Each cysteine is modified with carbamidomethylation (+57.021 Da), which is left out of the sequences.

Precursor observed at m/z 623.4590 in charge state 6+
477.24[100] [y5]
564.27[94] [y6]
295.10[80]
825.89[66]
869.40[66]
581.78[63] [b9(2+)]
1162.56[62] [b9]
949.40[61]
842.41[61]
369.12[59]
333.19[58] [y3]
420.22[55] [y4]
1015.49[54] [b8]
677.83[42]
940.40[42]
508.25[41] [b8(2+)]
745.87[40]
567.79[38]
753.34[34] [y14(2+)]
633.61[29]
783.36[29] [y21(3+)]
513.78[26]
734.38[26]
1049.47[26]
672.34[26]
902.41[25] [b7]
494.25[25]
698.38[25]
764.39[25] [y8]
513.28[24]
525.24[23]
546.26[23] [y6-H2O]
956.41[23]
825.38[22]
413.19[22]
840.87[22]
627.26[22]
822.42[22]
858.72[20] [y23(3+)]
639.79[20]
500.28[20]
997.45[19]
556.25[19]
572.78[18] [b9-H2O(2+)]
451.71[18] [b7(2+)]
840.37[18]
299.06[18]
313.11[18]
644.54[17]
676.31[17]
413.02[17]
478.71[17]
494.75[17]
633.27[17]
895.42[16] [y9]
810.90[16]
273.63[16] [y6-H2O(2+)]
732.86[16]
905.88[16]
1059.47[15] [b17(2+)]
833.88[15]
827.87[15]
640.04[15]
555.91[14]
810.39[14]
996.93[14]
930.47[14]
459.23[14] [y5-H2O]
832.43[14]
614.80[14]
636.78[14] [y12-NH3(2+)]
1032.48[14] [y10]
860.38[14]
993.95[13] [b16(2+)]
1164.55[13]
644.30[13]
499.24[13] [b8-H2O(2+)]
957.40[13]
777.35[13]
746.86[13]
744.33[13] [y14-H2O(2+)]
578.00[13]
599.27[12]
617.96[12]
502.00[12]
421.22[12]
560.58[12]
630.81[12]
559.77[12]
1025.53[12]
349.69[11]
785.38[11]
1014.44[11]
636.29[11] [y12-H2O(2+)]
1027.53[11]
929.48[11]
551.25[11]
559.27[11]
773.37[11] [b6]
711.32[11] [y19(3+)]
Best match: KEKEEEELFPESERPEMLSEQEHMSISGSSAR [very strong]
PTMs: none | Elemental formula: C155H247N43O60S2 | Precursor mass error: +1.7 ppm | Matched intensity: 36% | Measured neutral mass: 3734.710 Da | Order not shown by the fragments: K1-E6, P10-E11, S12-E13, R14-E16, S19-E22, S25-I26, S30-R32

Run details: Species in the dataset: Homo sapiens and Mus musculus. Enzymatic digestion was performed using trypsin. Instrument of acquisition: Q Exactive.